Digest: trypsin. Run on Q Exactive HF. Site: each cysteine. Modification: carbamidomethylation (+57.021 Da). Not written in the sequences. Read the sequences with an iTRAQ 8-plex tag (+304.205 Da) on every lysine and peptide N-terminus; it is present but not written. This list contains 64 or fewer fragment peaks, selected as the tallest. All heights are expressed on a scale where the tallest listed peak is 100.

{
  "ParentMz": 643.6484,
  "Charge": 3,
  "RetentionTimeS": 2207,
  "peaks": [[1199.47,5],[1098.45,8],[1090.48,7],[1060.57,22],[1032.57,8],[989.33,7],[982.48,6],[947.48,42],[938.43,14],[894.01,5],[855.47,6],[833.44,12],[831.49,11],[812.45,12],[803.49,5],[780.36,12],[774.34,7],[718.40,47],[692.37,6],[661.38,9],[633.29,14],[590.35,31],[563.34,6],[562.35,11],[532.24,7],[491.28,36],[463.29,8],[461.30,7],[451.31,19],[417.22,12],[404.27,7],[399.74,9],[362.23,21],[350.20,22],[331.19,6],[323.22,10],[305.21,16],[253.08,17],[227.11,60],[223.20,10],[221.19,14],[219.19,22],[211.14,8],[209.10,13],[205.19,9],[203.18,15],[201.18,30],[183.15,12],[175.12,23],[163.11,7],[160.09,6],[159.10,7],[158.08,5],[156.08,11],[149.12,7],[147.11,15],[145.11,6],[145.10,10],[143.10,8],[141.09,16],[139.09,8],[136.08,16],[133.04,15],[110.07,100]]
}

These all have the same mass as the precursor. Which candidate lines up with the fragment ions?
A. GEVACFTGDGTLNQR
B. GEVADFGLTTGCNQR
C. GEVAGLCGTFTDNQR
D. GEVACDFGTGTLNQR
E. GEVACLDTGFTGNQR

GEVAGLCGTFTDNQR, labeled C. Matched b and y ions by option: 5 for A, 5 for B, 12 for C, 5 for D and 5 for E.

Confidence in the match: 0.99
Peak annotations: 718.40 is b5 | 491.28 is b2 | 590.35 is b3 | 175.12 is y1 | 133.04 is immonium C(cam) | 633.29 is y5 | 938.43 is y8 | 780.36 is y6 | 417.22 is y3 | 562.35 is a3 | 831.49 is b6 | 661.38 is b4 | 463.29 is a2 | 1098.45 is y9 | 532.24 is y4 | 803.49 is a6